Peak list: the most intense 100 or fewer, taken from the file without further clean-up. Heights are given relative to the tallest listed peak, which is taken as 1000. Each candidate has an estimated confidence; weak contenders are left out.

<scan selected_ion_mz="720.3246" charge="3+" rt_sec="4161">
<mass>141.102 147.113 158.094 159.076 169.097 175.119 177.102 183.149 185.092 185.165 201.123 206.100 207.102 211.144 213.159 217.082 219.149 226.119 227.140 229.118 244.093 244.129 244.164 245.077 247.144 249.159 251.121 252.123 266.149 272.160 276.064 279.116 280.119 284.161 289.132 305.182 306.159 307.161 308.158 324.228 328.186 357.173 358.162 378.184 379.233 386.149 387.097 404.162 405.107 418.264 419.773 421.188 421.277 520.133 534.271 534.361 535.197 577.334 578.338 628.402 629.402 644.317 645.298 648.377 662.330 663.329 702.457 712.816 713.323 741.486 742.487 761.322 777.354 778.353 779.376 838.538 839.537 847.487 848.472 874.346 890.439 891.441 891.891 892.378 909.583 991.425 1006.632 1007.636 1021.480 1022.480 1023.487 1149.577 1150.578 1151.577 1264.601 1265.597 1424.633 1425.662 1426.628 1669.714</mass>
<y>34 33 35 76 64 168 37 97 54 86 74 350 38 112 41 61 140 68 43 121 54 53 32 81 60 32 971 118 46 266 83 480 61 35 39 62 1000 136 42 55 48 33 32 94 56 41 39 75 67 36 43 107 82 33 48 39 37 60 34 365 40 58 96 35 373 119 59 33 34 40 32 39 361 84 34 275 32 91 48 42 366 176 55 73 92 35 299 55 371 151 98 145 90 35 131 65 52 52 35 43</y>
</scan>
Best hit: MFVLDEC[Carbamidomethyl]DKMLDQIDMR (0.99)
Modifications: carbamidomethylation on C7
Intensity explained: 65%
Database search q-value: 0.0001
From protein: ATP-dependent RNA helicase SUB2 (MMYC01_210249, A0A175VPT9)
Protein's organism: Madurella mycetomatis
Measured neutral mass: 2157.952 Da
Order not shown by the fragments: M1-F2, L4-E6
Fragment ions: 158.094 (y1-NH3), 175.119 (y1), 185.165 (internal VL-CO), 201.123 (internal LD-CO), 213.159 (internal VL), 217.082 (internal DE-CO), 219.149 (internal FV-CO), 229.118 (internal LD), 244.093 (internal DQ), 244.129 (internal DK), 245.077 (internal DE), 247.144 (internal FV), 251.121 (a2), 252.123 (a2 M+1), 276.064 (internal C[Carbamidomethyl]D), 279.116 (b2), 280.119 (b2 M+1), 289.132 (y2-NH3), 306.159 (y2), 307.161 (y2 M+1), 328.186 (internal VLD), 358.162 (internal LDE), 378.184 (b3), 387.097 (internal DEC[Carbamidomethyl]-H2O), 404.162 (y3-NH3), 405.107 (internal DEC[Carbamidomethyl]), 421.188 (y3), 520.133 (internal DEC[Carbamidomethyl]D), 534.271 (y4), 535.197 (internal C[Carbamidomethyl]DKM), 644.317 (y5-H2O), 645.298 (y5-NH3), 662.330 (y5), 663.329 (y5 M+1), 712.816 (y11++), 713.323 (y11++ M+1), 777.354 (y6), 778.353 (y6 M+1), 890.439 (y7), 891.441 (y7 M+1), 1021.480 (y8), 1022.480 (y8 M+1), 1023.487 (y8 M+2), 1149.577 (y9), 1150.578 (y9 M+1), 1151.577 (y9 M+2), 1264.601 (y10), 1265.597 (y10 M+1), 1424.633 (y11)
Further peaks fit a co-eluting peptide: TGLYPAPLPLITGK, 2+, precursor 720.93. Ions: 147.113 (y1), 159.076 (b2), 272.160 (b3), 305.182 (y3), 418.264 (y4), 628.402 (y6), 741.486 (y7), 838.538 (y8), 909.583 (y9), 1006.632 (y10)

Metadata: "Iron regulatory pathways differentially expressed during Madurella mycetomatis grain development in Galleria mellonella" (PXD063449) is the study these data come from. Organism of origin: Madurella mycetomatis. Experimental condition: strain: MM55; material: mycelia; treatment: iron limitation; time: 7 days; medium: iron-deplete yeast nitrogen base with glucose and glutamine, pH 6.5; extract: SDS lysate, FASP tryptic digest. Enzymatic digestion was performed using trypsin. Spectra were acquired by HCD fragmentation; the instrument was Q Exactive.